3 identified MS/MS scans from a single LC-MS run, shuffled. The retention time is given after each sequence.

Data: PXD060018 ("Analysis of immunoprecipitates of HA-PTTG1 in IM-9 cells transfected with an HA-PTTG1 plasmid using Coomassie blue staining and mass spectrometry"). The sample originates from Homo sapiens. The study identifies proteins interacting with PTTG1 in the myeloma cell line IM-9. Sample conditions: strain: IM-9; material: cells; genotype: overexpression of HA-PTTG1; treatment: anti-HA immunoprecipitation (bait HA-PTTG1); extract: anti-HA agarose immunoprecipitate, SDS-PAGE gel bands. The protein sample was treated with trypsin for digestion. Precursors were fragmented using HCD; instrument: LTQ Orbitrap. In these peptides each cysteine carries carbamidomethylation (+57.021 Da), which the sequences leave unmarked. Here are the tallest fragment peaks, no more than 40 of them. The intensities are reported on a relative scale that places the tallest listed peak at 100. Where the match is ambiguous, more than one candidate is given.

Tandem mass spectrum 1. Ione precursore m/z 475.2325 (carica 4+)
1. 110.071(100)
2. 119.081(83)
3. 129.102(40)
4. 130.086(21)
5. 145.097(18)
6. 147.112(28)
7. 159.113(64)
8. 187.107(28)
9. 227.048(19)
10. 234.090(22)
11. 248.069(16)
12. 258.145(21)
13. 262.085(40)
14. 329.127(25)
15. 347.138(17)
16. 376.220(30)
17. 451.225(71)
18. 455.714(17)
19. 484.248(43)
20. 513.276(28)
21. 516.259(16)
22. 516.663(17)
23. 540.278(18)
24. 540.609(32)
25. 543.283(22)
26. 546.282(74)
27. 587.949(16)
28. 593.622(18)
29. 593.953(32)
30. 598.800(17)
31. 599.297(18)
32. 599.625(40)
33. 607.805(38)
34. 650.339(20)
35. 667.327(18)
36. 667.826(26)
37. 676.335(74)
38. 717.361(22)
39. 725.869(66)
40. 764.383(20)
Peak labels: y1 147.112, y3 376.220, y4 513.276, y5 650.339, y6 764.383, y7²⁺ 451.225, y9²⁺ 543.283, y10²⁺ 607.805, y11²⁺ 676.335, y12²⁺ 725.869, y12³⁺ 484.248, y14³⁺ 546.282, y15³⁺ 599.625, b2 262.085, y1-H2O 129.102, y1-NH3 130.086, y2-NH3 258.145, y10-H2O²⁺ 598.800, y10-NH3²⁺ 599.297, y11-H2O²⁺ 667.327, y11-NH3²⁺ 667.826, y12-NH3²⁺ 717.361, a2 234.090, internal-SV-CO 159.113, internal-SV 187.107, internal-CS 248.069, internal-CSV-H2O 329.127, internal-CSV 347.138, immonium H 110.071
Matches:
1) TCSVVHEALHNHHTQK (0.99)
tR = 10.3 min

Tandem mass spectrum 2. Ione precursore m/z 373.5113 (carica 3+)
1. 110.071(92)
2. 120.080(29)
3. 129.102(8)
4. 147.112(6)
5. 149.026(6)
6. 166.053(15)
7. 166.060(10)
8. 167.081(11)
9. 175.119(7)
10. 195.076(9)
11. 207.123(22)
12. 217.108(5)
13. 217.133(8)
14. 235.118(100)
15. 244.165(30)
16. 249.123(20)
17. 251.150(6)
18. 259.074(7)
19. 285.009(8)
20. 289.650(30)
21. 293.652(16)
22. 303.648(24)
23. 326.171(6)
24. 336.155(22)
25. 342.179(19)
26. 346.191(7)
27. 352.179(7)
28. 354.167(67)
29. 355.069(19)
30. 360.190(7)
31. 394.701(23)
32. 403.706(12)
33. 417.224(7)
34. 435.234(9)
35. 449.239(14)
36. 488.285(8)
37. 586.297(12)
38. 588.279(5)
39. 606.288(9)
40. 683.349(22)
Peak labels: y1 166.053, b2 235.118, b5 606.288, b5²⁺ 303.648, b6²⁺ 360.190, b7²⁺ 403.706, y2-CH4SO 249.123, y3-CH4SO 336.155, y4-CH4SO 449.239, y5-CH4SO 586.297, y6-CH4SO 683.349, b2-H2O 217.108, b3-H2O 354.167, b5-H2O 588.279, b7-H2O²⁺ 394.701, a2 207.123, parent-CH4SO³⁺ 352.179, internal-HL 251.150, internal-PHLS 435.234, immonium H 110.071, immonium F 120.080
Matches:
1) HPHPHLSFM[+15.9949] (0.99)
tR = 15.5 min

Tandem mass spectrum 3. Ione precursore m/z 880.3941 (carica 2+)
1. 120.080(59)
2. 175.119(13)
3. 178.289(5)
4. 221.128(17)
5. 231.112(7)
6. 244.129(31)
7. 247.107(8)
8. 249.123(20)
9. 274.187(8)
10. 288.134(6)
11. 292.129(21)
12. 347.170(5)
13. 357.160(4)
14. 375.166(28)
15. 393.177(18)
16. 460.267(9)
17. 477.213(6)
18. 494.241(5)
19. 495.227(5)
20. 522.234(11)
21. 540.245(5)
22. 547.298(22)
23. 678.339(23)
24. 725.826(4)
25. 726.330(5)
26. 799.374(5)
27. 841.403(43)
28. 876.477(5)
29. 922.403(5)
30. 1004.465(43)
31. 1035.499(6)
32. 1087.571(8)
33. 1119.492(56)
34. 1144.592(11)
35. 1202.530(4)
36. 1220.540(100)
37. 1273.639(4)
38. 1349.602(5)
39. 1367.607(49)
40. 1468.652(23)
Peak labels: y1 175.119, y2 274.187, y3 460.267, y4 547.298, y5 678.339, y6 841.403, y7 1004.465, y8 1119.492, y9 1220.540, y10 1367.607, y11 1468.652, b3 292.129, b4 393.177, b5 540.245, y9-H2O 1202.530, y10-H2O 1349.602, y11-H2O²⁺ 725.826, b4-H2O 375.166, b5-H2O 522.234, internal-FT-CO 221.128, internal-FT-H2O 231.112, internal-FT 249.123, immonium F 120.080, y11-H2O²⁺ iso1 726.330
Matches:
1) SGFTFTDYYMSWVR (0.99)
tR = 116.7 min